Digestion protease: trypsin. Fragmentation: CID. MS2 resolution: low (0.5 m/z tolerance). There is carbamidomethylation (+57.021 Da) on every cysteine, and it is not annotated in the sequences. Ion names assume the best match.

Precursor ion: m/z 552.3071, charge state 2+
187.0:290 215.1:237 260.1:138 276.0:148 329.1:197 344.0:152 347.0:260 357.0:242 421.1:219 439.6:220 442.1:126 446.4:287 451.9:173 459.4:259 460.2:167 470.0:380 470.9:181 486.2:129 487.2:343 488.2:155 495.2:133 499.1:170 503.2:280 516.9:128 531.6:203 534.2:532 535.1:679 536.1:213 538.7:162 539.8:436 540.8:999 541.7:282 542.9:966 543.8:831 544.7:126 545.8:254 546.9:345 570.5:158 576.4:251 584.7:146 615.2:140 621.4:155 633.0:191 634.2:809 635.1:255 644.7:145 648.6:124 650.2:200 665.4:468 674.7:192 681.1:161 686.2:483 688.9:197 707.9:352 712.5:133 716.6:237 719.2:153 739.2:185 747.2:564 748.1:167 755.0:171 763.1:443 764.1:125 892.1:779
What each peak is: y2 at 276.0, y3 at 347.0, y5 at 546.9, y6 at 634.2, y7 at 747.2, b2 at 187.0, b4 at 357.0, b5 at 470.0, b8-H2O at 739.2, a4 or y3-H2O at 329.1, y4-H2O or a5 at 442.1, parent-H2O(2+) at 542.9, y6 isotope at 635.1, y7 isotope at 748.1
Possible identities:
* GEGLLSSLATR, probability 0.95
Formula: C46H82N14O17; Calculated mass: 1102.5982 Da; Share of listed intensity explained: 27%; Backbone bonds with an ion: 6 of 10; Neutral mass: 1102.600 Da